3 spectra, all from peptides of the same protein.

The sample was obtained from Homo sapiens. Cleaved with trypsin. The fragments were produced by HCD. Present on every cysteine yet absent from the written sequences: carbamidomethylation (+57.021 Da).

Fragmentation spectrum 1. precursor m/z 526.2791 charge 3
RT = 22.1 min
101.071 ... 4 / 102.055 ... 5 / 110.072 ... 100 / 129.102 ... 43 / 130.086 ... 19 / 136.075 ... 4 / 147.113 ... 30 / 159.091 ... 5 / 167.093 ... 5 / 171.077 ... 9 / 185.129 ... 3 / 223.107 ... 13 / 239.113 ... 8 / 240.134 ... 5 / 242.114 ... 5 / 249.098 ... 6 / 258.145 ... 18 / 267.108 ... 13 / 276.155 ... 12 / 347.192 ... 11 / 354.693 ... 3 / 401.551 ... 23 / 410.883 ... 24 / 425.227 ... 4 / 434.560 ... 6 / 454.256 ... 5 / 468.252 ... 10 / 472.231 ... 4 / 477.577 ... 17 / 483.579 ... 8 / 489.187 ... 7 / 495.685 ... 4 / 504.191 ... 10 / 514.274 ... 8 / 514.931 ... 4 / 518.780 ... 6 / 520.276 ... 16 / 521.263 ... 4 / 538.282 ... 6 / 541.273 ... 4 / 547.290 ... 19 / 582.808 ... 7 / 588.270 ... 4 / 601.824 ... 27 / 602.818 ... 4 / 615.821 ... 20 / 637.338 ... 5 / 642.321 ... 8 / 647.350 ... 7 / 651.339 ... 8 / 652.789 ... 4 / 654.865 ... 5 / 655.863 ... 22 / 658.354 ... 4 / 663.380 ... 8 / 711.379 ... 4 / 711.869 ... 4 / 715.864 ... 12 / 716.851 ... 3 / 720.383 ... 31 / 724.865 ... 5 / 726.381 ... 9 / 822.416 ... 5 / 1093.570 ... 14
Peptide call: HELRTANLTGHAEK
Confidence: very strong
Other contenders: nothing close
Assigned peaks: 110.07: immonium H | 129.10: y1-H2O | 720.38: y13^2+ | 147.11: y1 | 655.86: y12^2+ | 615.82: b11^2+ | 130.09: y1-NH3 | 547.29: b10^2+ | 258.15: y2-H2O | 520.28: precursor-H2O^3+ | 1093.57: b10 | 267.11: b2 | 276.16: y2 | 715.86: b13^2+ | 347.19: y3 | 468.25: b8^2+ | 642.32: y6 | 651.34: b12^2+ | 239.11: a2 | 647.35: y12-NH3^2+ | 518.78: b9^2+ | 249.10: b2-H2O | 538.28: b10-H2O^2+ | 637.34: b5 | 822.42: b7 | 102.06: immonium E | 711.87: y13-NH3^2+ | 711.38: y13-H2O^2+ | 521.26: y10^2+ | 541.27: y5 | 354.69: b6^2+

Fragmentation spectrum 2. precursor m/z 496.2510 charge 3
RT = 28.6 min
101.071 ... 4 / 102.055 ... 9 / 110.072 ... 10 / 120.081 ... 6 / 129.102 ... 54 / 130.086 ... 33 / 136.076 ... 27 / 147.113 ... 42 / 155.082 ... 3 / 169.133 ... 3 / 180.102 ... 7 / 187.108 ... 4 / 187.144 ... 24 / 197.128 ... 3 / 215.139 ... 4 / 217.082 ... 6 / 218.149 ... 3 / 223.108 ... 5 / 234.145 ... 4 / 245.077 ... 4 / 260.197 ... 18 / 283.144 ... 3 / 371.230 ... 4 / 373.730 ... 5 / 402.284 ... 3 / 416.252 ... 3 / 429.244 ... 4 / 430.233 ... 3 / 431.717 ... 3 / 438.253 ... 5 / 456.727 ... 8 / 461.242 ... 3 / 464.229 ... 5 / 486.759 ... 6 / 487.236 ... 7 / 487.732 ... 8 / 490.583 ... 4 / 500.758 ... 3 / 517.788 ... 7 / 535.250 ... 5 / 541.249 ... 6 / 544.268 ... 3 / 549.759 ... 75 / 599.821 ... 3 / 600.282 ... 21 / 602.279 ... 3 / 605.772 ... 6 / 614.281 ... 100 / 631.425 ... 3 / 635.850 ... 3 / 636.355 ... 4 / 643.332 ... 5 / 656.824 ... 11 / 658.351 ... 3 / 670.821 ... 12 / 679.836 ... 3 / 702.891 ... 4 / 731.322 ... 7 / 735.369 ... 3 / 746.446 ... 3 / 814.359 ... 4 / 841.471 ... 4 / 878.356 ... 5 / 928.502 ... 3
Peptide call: RLGCGPRDADEIK
Confidence: very strong
Other contenders: nothing close
Assigned peaks: 614.28: b11^2+ | 549.76: b10^2+ | 129.10: y1-H2O | 147.11: y1 | 130.09: y1-NH3 | 600.28: y11-H2O^2+ | 260.20: y2 | 670.82: b12^2+ | 656.82: y12-H2O^2+ | 102.06: immonium E | 456.73: b8^2+ | 605.77: b11-NH3^2+ | 217.08: internal DE-CO | 541.25: b10-NH3^2+ | 371.23: y3-H2O | 245.08: internal DE | 500.76: y9^2+ | 155.08: internal GP | 544.27: b5

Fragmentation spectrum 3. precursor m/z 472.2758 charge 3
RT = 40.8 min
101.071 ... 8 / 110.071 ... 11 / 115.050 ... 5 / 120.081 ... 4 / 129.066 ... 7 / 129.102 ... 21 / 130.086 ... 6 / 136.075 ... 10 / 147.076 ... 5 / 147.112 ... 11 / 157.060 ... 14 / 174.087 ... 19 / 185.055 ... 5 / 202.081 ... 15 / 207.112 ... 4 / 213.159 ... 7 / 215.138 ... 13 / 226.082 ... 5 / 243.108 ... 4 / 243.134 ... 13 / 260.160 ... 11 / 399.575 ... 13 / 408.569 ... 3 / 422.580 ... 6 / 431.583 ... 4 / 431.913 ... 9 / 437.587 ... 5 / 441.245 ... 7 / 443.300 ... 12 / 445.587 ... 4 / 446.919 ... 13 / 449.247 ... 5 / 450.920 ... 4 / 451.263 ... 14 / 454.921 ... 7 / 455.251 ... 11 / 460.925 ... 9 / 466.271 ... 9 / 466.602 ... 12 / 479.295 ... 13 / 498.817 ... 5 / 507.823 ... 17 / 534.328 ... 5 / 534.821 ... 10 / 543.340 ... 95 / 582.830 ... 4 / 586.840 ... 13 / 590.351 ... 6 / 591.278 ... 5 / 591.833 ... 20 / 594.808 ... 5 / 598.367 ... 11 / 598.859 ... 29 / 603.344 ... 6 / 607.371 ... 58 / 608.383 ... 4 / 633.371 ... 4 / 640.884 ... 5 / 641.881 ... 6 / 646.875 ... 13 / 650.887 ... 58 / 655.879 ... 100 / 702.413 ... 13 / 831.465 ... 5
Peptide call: NSQAEISRRILK
Confidence: very strong
Other contenders: nothing close
Assigned peaks: 543.34: y9^2+ | 607.37: y10^2+ | 650.89: y11^2+ | 598.86: y10-NH3^2+ | 129.10: y1-H2O | 174.09: a2 | 507.82: y8^2+ | 202.08: b2 | 215.14: internal EI-CO | 243.13: internal EI | 443.30: y7^2+ | 466.60: precursor-NH3^3+ | 147.11: y1 | 598.37: y10-H2O^2+ | 466.27: precursor-H2O^3+ | 101.07: immonium Q | 130.09: y1-NH3 | 641.88: y11-H2O^2+ | 185.06: b2-NH3 | 498.82: y8-H2O^2+

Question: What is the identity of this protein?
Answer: Ribosomal protein S6 kinase alpha-5 (RPS6KA5, O75582).

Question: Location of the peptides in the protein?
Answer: HELRTANLTGHAEK (30-43), NSQAEISRRILK (262-273), RLGCGPRDADEIK (301-313).

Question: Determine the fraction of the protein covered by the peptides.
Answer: Coverage = 39/802 residues = 5%.